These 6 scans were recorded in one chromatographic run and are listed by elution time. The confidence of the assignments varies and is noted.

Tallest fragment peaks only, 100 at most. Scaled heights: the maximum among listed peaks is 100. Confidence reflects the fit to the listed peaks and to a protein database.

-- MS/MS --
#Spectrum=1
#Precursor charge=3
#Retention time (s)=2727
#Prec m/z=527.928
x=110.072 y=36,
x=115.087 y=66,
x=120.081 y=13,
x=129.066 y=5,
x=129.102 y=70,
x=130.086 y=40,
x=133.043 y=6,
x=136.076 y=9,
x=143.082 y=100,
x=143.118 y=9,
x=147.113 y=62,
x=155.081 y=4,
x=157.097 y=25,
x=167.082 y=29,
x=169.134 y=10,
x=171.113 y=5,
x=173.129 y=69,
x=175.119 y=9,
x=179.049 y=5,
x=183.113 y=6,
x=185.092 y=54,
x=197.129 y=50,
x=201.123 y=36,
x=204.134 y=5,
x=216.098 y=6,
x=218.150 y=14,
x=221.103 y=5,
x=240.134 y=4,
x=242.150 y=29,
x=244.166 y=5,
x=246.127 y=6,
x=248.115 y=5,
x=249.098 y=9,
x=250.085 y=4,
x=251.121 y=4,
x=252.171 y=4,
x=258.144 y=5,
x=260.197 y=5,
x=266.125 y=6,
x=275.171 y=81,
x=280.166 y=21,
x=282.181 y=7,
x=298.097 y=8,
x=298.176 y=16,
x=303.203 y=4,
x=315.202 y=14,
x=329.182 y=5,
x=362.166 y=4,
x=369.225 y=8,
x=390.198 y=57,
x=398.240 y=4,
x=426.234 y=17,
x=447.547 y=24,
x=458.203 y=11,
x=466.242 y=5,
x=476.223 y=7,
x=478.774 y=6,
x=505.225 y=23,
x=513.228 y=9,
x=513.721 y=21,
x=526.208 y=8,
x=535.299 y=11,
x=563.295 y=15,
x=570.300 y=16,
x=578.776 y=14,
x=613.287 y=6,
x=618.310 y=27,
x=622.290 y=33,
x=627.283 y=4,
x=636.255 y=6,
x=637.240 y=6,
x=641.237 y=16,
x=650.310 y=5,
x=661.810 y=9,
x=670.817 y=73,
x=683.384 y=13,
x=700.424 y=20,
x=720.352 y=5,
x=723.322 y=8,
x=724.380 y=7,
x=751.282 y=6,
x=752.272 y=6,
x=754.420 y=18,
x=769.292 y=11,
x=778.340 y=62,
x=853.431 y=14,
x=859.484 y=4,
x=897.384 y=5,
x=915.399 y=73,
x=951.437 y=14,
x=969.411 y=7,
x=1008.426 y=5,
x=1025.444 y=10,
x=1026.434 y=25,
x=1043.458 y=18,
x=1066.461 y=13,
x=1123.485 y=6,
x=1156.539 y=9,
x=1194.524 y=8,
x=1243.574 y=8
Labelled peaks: 110.072 [imm H]; 115.087 [a2]; 129.066 [internal GA]; 129.102 [y1-H2O]; 130.086 [y1-NH3]; 133.043 [imm C(cam)]; 143.082 [b2]; 143.118 [internal AV-CO]; 147.113 [y1]; 157.097 [internal PS-CO]; 167.082 [internal PS-H2O]; 169.134 [internal VP-CO]; 171.113 [internal AV]; 185.092 [internal PS]; 197.129 [internal VP]; 201.123 [y2-NH3]; 218.150 [y2]; 242.150 [b3]; 258.144 [y3-NH3]; 266.125 [internal QH]; 275.171 [y3]; 280.166 [internal PSI-H2O]; 298.097 [internal HC[+57.0215]]; 298.176 [internal PSI]; 329.182 [internal SIQ]; 390.198 [y4]; 398.240 [a5]; 426.234 [b5]; 447.547 [y12+++]; 458.203 [y8++]; 466.242 [internal SIQH]; 505.225 [y5]; 513.228 [y9-H2O++]; 513.721 [y9-NH3++]; 526.208 [internal HC[+57.0215]LD]; 563.295 [internal PSIQH]; 578.776 [y10++]; 613.287 [y11-H2O++]; 618.310 [y6]; 622.290 [y11++]; 661.810 [y12-H2O++]; 670.817 [y12++]; 720.352 [y13++]; 723.322 [internal PSIQHC[+57.0215]]; 778.340 [y7]; 897.384 [y8-H2O]; 915.399 [y8]; 1025.444 [y9-H2O]; 1026.434 [y9-NH3]; 1043.458 [y9]; 1156.539 [y10]; 1243.574 [y11]
Likeliest peptide: AAVPSIQHC[+57.0215]LDN[+0.9840]GAK
ID confidence: 0.99
Chemical formula: C66H108N20O23S
Protein: Phosphoglycerate kinase (pgk1, A0A8C4IFY6)
Neutral mass: 1580.762 Da
Order taken from the database: none

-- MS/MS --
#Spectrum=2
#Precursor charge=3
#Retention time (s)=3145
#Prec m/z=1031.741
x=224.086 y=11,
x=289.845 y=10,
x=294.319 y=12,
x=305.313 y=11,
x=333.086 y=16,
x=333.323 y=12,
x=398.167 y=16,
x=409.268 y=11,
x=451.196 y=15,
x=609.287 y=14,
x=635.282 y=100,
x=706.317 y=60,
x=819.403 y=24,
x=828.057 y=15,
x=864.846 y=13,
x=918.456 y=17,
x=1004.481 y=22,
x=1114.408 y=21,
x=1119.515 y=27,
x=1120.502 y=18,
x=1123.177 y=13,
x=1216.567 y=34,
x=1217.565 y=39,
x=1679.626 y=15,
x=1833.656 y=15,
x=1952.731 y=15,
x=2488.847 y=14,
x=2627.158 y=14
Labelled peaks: 333.086 [internal C[+57.0215]GD]; 398.167 [internal PN[+0.9840]GQ]; 451.196 [y4]; 635.282 [y6]; 706.317 [y7]; 819.403 [y8]; 1004.481 [y10]; 1114.408 [b10]; 1119.515 [y11]; 1216.567 [y12]; 1217.565 [y12 isotope]
Likeliest peptide: SSC[+57.0215]GDGFC[+57.0215]SRPNMC[+57.0215]TC[+57.0215]PN[+0.9840]GQIAPSC[+57.0215]GSK
ID confidence: 0.90
Chemical formula: C119H189N39O46S6
Protein: Fibrillin-1 (fbn1, A0A8P4KN02)
Neutral mass: 3092.201 Da
Order taken from the database: S1-R10, P11-C16, G19-Q20, P23-S24, C25-K28

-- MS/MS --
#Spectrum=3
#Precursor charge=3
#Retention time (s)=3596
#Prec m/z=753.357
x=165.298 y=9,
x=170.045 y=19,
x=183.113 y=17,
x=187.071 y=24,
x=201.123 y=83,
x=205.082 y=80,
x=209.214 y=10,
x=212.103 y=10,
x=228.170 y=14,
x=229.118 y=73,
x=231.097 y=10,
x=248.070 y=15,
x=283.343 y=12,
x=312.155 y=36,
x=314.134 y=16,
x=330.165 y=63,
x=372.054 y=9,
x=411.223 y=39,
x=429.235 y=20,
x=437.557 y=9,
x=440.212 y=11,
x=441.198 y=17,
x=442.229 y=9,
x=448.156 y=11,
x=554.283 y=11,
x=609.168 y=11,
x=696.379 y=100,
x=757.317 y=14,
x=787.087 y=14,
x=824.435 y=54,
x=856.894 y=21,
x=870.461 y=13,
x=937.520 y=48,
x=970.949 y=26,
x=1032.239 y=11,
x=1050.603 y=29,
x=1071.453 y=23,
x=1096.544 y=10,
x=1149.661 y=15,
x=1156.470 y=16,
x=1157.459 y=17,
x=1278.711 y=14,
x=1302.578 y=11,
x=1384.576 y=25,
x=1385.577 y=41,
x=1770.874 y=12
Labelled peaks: 187.071 [y2-H2O]; 201.123 [a2]; 205.082 [y2]; 228.170 [internal VK]; 229.118 [b2]; 231.097 [internal ET]; 312.155 [b3-H2O]; 314.134 [internal PDT]; 330.165 [b3]; 411.223 [b4-H2O]; 429.235 [b4]; 442.229 [internal KPDT]; 856.894 [b15++]; 870.461 [b8]; 970.949 [b17++]; 1096.544 [b10]
Likeliest peptide: VETVKPDTPEKEEDDIDIDA
ID confidence: 0.90
Chemical formula: C95H152N22O41
Protein: Eukaryotic translation initiation factor 5 (eif5, A0A8C4DTQ0)
Neutral mass: 2257.049 Da
Peptide ends: one end was not made by the enzyme
Order taken from the database: V1-E2, K5-T8, P9-E10, K11-D15, I16-D17, D19-A20

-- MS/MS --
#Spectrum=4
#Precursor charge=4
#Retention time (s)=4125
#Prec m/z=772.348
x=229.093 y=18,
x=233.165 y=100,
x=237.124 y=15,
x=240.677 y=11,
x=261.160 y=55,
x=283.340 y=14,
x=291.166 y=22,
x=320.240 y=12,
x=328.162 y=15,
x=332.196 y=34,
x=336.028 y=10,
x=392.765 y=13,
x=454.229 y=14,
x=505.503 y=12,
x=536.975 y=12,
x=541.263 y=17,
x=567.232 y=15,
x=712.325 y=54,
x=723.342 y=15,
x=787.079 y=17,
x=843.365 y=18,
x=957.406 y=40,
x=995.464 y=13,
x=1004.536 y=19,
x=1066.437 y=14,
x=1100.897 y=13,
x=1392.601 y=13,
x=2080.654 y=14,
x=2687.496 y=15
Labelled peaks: 233.165 [a2]; 261.160 [b2]; 291.166 [y3]; 332.196 [b3]; 454.229 [y4]; 541.263 [y5]; 712.325 [y7]; 843.365 [y8]; 957.406 [y9]
Likeliest peptide: FIAVN[+0.9840]GATAHPHYDPDGTTYNMGNSYGSK
ID confidence: 0.65
Also possible: FIAVNGATAHPHYDPDGTTYNMGNSYGSK with an M+1 precursor, probability 0.25
Either deamidation, or the instrument picked a heavier isotope.
Neutral mass: 3085.363 Da

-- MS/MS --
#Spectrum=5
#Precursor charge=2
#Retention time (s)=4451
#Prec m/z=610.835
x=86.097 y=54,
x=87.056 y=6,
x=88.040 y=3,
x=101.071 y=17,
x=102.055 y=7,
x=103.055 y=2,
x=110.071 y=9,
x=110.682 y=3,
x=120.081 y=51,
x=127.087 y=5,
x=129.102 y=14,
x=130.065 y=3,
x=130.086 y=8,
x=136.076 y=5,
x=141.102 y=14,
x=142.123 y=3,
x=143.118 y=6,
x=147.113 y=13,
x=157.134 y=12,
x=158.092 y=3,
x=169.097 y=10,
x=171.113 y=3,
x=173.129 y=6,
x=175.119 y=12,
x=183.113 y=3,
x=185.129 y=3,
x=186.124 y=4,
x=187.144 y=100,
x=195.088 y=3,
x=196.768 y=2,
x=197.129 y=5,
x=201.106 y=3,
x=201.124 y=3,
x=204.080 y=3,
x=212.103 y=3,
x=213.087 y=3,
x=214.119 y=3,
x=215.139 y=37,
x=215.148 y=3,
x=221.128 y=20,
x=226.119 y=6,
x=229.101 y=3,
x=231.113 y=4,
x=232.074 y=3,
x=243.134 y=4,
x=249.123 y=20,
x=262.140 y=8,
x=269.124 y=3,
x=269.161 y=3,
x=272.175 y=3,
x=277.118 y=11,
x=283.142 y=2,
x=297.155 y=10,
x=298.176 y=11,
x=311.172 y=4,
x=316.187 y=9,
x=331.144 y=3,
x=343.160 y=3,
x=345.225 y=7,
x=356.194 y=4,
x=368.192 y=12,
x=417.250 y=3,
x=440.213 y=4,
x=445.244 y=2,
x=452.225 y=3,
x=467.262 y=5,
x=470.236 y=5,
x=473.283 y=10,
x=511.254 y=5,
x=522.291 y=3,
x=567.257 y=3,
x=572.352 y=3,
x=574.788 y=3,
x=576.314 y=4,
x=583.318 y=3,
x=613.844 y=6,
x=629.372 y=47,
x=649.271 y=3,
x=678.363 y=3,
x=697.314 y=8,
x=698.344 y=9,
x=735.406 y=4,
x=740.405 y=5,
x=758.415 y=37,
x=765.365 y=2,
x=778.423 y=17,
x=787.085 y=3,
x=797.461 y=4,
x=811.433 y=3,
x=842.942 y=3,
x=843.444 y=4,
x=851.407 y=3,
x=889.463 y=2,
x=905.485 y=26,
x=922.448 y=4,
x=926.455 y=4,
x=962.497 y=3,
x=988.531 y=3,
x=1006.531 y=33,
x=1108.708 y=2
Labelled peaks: 86.097 [imm L/I]; 101.071 [imm Q]; 102.055 [imm E]; 120.081 [imm F]; 143.118 [internal AV-CO]; 158.092 [y1-NH3]; 171.113 [internal AV]; 175.119 [y1]; 187.144 [a2]; 197.129 [b2-H2O]; 215.139 [b2]; 221.128 [internal TF-CO]; 231.113 [internal TF-H2O]; 249.123 [internal TF]; 277.118 [internal FE]; 298.176 [b3-H2O]; 316.187 [b3]; 345.225 [y3]; 356.194 [internal GVQA]; 445.244 [b4-H2O]; 473.283 [y4]; 572.352 [y5]; 629.372 [y6]; 740.405 [y7-H2O]; 758.415 [y7]; 905.485 [y8]; 1006.531 [y9]
Likeliest peptide: TLTFEGVQAVR
ID confidence: 0.99
Chemical formula: C54H89N15O17
Protein: Cellular retinoic acid-binding protein 1 (fabp7a, A0A8P4KRT7)
Neutral mass: 1219.655 Da
Peptide ends: one end was not made by the enzyme
Order taken from the database: T1-L2, A9-V10

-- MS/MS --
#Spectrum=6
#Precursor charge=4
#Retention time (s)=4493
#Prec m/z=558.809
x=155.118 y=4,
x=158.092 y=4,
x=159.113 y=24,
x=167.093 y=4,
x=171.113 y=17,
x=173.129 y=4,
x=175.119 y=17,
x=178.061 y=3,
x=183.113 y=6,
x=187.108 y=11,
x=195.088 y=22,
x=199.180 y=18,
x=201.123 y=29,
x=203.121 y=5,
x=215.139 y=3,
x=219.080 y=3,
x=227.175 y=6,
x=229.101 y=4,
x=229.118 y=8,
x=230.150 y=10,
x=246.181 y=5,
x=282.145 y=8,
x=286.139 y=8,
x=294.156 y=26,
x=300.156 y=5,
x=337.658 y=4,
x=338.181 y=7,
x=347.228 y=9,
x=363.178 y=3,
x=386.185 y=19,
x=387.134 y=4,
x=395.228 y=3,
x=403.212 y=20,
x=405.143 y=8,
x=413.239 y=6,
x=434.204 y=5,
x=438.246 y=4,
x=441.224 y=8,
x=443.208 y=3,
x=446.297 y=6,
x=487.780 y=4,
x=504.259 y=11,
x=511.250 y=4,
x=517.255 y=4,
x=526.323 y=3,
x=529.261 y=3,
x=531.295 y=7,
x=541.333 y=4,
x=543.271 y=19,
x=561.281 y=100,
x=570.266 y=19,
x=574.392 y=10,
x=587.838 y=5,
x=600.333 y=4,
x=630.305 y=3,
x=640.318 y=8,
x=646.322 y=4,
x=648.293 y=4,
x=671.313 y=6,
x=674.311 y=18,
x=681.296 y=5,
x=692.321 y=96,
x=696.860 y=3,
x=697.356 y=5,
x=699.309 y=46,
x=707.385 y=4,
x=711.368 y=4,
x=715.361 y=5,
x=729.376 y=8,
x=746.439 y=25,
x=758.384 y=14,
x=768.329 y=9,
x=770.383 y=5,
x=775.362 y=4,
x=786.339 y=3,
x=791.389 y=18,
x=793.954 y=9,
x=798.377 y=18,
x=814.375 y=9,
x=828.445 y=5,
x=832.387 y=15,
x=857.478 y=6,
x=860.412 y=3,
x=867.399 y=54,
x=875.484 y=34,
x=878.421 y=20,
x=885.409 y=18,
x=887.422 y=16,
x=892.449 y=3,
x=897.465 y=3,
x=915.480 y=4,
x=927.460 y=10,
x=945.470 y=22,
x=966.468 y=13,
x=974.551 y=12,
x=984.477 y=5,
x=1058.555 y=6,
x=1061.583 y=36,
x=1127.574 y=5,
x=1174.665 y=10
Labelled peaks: 171.113 [b2]; 215.139 [y4-NH3++]; 246.181 [y2]; 282.145 [internal PTT-H2O]; 286.139 [b3]; 300.156 [internal PTT]; 347.228 [y3]; 405.143 [internal GN[+0.9840]MT]; 413.239 [internal PTTI]; 438.246 [y8++]; 446.297 [y4]; 487.780 [y9++]; 526.323 [internal PTTII]; 531.295 [y10++]; 574.392 [y5]; 587.838 [y11++]; 646.322 [b6]; 746.439 [y7]; 793.954 [y15++]; 857.478 [y8-H2O]; 875.484 [y8]; 927.460 [b9-H2O]; 945.470 [b9]; 974.551 [y9]; 1058.555 [b10]; 1061.583 [y10]; 1174.665 [y11]
Likeliest peptide: IGN[+0.9840]MTKPTTIISVEGDKVTVK
ID confidence: 0.98
Chemical formula: C97H170N24O33S
Protein: Cellular retinoic acid-binding protein 1 (A0A8C4EBW9)
Neutral mass: 2231.207 Da
Order taken from the database: I1-G2, M4-K6, P7-T9, G15-D16, V20-K21

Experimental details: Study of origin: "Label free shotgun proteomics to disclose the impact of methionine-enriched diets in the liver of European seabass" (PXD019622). Species: Dicentrarchus labrax. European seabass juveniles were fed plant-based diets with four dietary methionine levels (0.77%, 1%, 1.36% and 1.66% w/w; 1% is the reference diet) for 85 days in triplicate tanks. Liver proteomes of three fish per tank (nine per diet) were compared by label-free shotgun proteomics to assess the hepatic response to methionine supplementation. Experimental condition: material: liver; time: 85 days of feeding. Proteins were digested with trypsin. The instrument in this experiment was Q Exactive.